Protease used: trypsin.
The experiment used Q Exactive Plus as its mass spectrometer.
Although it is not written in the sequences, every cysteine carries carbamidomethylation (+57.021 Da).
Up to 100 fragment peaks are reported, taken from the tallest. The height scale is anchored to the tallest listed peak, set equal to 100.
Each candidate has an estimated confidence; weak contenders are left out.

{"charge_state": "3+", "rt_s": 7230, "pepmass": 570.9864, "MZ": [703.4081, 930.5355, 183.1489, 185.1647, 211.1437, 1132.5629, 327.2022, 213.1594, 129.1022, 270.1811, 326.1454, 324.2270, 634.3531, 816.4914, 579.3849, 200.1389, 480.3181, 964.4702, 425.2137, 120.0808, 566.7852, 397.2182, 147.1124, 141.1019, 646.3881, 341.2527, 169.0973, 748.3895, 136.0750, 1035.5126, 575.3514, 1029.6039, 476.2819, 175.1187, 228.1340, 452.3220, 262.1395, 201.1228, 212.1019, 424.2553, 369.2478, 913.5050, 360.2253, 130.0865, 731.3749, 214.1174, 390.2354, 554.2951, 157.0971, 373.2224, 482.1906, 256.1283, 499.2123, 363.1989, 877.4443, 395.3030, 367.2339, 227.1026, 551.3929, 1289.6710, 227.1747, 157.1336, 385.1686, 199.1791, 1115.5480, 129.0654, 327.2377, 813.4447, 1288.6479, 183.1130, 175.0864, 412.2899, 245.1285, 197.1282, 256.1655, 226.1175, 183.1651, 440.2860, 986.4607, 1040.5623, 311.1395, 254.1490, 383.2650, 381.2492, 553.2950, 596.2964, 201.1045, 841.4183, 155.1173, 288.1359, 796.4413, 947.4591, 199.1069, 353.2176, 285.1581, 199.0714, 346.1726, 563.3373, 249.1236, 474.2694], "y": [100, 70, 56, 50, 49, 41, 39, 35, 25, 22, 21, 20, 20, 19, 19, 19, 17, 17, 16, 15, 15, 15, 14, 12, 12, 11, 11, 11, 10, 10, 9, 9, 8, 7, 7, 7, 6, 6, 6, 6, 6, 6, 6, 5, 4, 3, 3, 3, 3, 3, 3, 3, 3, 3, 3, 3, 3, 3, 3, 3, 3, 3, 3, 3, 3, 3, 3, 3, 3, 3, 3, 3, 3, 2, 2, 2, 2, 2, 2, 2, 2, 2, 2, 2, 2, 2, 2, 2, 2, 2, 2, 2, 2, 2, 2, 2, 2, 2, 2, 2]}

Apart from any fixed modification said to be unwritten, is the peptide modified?
No modifications to list.

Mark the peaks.
147.11 = y1 +K; 262.14 = y2 +D; 390.24 = y3 +K; 634.35 = y5 +PF; 748.39 = y6 +N; 877.44 = y7 +E; 964.47 = y8 +S; 1035.51 = y9 +A; 1132.56 = y10 +P; 566.79 = y10++; 1288.65 = y12 +GV; 211.14 = b2 +PL; 324.23 = b3 +L; 480.32 = b5 +VG; 579.38 = b6 +V; 129.10 = y1-H2O; 130.09 = y1-NH3; 731.37 = y6-NH3; 1115.55 = y10-NH3; 816.49 = b9-H2O; 183.15 = a2; 452.32 = a5; 551.39 = a6; 254.15 = internal GVP; 256.13 = internal PAS; 256.17 = internal VGV; 270.18 = internal LVG; 353.22 = internal VGVP; 369.25 = internal LVGV; 373.22 = internal PFK; 383.27 = internal LLVG; 385.17 = internal PASE; 499.21 = internal PASEN; 120.08 = Imm-F

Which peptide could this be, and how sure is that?
1. PLLVGVPASENPFKDK 99%